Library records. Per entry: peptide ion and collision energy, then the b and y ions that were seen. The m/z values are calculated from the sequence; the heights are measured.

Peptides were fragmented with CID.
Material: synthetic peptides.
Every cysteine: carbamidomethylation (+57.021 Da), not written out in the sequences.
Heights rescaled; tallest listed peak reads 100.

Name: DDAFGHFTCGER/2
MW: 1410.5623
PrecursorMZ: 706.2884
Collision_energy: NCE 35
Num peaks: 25
231.0612 5 b2+
302.0983 10 b3+
361.1830 4 y3+
385.1685 8 y6++
446.1852 2 b8++
449.1667 2 b4+
453.6980 28 y7++
482.2087 23 y8++
506.1881 3 b5+
521.2137 18 y4+
555.7429 38 y9++
591.2615 100 y10++
619.2325 4 b11++
622.2614 45 y5+
643.2471 25 b6+
648.7750 51 y11++
769.3298 76 y6+
790.3155 19 b7+
891.3632 16 b8+
906.3887 32 y7+
963.4101 70 y8+
1051.3938 4 b9+
1110.4785 8 y9+
1181.5156 2 y10+
1237.4579 7 b11+

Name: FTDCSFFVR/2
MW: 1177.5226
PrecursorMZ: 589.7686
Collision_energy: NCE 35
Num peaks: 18
175.1190 4 y1+
249.1234 18 b2+
274.1874 7 y2+
364.1503 6 b3+
408.1971 1 y6++
421.2558 22 y3+
465.7105 6 y7++
516.2344 12 y8++
524.1810 7 b4+
568.3242 18 y4+
611.2130 3 b5+
655.3562 29 y5+
758.2814 6 b6+
815.3868 27 y6+
905.3498 4 b7+
930.4138 100 y7+
1004.4182 7 b8+
1031.4615 11 y8+

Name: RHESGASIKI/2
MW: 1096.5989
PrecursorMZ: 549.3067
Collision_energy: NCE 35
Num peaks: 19
260.1969 13 y2+
294.1673 4 b2+
319.6539 2 b6++
363.1699 7 b7++
373.2809 2 y3+
419.7119 4 b8++
423.2099 5 b3+
460.3130 3 y4+
471.2562 5 y9++
483.7594 31 b9++
510.2419 3 b4+
531.3501 18 y5+
567.2634 2 b5+
638.3005 6 b6+
675.4036 5 y7+
725.3325 12 b7+
804.4462 2 y8+
838.4166 100 b8+
941.5051 2 y9+

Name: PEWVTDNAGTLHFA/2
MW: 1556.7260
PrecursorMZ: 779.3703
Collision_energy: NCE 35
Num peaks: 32
227.1026 6 b2+
237.1234 2 y2+
358.6899 1 y7++
374.1823 14 y3+
413.1819 32 b3+
415.7114 1 y8++
473.2249 1 y9++
487.2664 7 y4+
512.2504 26 b4+
523.7487 4 y10++
573.2829 1 y11++
588.3140 12 y5+
613.2980 12 b5+
645.3355 31 y6+
661.3122 65 b12++
666.3226 23 y12++
716.3726 25 y7+
728.3250 31 b6+
730.8439 9 y13++
734.8464 69 b13++
830.4155 39 y8+
842.3679 7 b7+
913.4050 13 b8+
945.4424 34 y9+
970.4265 4 b9+
1046.4901 100 y10+
1071.4741 5 b10+
1145.5586 41 y11+
1184.5582 10 b11+
1321.6172 4 b12+
1331.6378 44 y12+
1460.6804 1 y13+

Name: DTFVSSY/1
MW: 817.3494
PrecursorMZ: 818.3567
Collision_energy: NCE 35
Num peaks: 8
269.1132 4 y2+
356.1452 6 y3+
364.1503 39 b3+
455.2137 15 y4+
463.2187 100 b4+
550.2507 72 b5+
602.2820 24 y5+
637.2828 90 b6+

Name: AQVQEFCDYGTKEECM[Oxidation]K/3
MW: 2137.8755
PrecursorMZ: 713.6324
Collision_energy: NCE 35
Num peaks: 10
299.1714 4 b3+
499.7177 1 y8++
556.2725 2 b5+
581.2494 4 y9++
638.7628 2 y10++
792.3124 19 y12++
856.8337 27 y13++
920.8630 46 y14++
970.3972 100 y15++
978.3986 2 b8+

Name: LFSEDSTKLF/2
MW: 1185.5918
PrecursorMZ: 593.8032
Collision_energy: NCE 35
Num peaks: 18
261.1598 10 b2+
279.1703 7 y2+
348.1918 5 b3+
407.2653 3 y3+
420.2109 2 y7++
454.7216 6 b8++
463.7269 14 y8++
477.2344 9 b4+
508.3130 3 y4+
511.2637 12 b9++
537.2611 8 y9++
679.2933 1 b6+
710.3719 5 y6+
780.3410 2 b7+
839.4146 100 y7+
908.4360 17 b8+
926.4465 28 y8+
1021.5201 26 b9+

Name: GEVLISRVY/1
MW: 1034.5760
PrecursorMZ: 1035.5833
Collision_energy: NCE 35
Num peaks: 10
399.2238 11 b4+
437.2507 3 y3+
512.3079 7 b5+
524.2827 6 y4+
599.3399 3 b6+
637.3668 3 y5+
750.4509 4 y6+
755.4410 76 b7+
849.5193 100 y7+
854.5094 39 b8+

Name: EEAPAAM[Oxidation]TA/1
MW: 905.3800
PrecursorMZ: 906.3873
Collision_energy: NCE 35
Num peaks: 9
338.1380 1 y3+
409.1751 5 y4+
480.2122 12 y5+
498.2195 3 b5+
569.2566 4 b6+
577.2650 100 y6+
648.3021 27 y7+
716.2920 18 b7+
817.3397 18 b8+

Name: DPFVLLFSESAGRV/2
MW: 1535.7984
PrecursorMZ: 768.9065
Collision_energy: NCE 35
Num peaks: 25
274.1874 1 y2+
331.2088 5 y3+
353.1799 1 y7++
360.1554 4 b3+
402.2459 4 y4+
426.7141 2 y8++
459.2238 6 b4+
489.2780 6 y5+
539.7982 10 y10++
572.3079 7 b5+
618.3206 8 y6+
662.8666 13 y12++
685.3920 16 b6+
705.3526 12 y7+
710.3670 100 b13++
832.4603 10 b7+
852.4210 13 y8+
919.4924 6 b8+
965.5051 10 y9+
1048.5350 3 b9+
1078.5891 8 y10+
1135.5670 3 b10+
1177.6576 2 y11+
1206.6041 3 b11+
1263.6256 4 b12+

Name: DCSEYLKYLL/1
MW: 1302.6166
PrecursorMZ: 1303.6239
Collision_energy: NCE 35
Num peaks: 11
492.1395 1 b4+
536.3442 8 y4+
649.4283 4 y5+
655.2028 9 b5+
768.2869 28 b6+
812.4916 3 y6+
896.3818 7 b7+
1028.5663 1 y8+
1059.4452 80 b8+
1172.5293 100 b9+
1188.5969 15 y9+

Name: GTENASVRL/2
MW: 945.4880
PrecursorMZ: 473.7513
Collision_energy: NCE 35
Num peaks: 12
159.0764 12 b2+
288.1190 92 b3+
387.2714 42 y3+
394.7167 36 y7++
402.1619 14 b4+
408.2039 100 b8++
445.2405 5 y8++
545.3406 43 y5+
560.2311 9 b6+
659.3835 82 y6+
788.4261 23 y7+
815.4006 30 b8+

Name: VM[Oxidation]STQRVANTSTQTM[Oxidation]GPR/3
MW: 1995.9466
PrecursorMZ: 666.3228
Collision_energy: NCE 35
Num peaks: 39
247.1111 8 b2+
272.1717 2 y2+
329.1932 12 y3+
334.1431 2 b3+
360.1789 2 b6++
403.6949 5 y7++
409.7131 3 b7++
445.2317 8 b8++
447.2109 2 y8++
476.2286 8 y4+
497.7347 3 y9++
502.2531 12 b9++
552.7770 24 b10++
554.7562 10 y10++
577.2762 39 y5+
596.2930 14 b11++
639.8090 15 y12++
646.8168 5 b12++
705.3348 20 y6+
710.8461 12 b13++
717.8596 5 y13++
719.3505 3 b6+
761.3699 7 b14++
781.8888 5 y14++
806.3825 32 y7+
818.4189 5 b7+
832.4127 8 y15++
834.8876 12 b15++
863.3984 5 b16++
875.9286 100 y16++
889.4560 8 b8+
893.4146 20 y8+
911.9247 2 b17++
949.4464 5 y17++
994.4622 7 y9+
1003.4990 7 b9+
1104.5466 3 b10+
1108.5051 7 y10+
1191.5786 3 b11+

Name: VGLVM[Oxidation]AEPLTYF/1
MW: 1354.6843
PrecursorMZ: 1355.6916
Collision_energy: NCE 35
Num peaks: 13
516.2850 2 b5+
587.3221 2 b6+
640.3341 22 y5+
716.3647 53 b7+
769.3767 6 y6+
813.4175 2 b8+
840.4138 2 y7+
926.5016 28 b9+
987.4492 7 y8+
1027.5492 42 b10+
1086.5176 2 y9+
1190.6125 100 b11+
1199.6017 2 y10+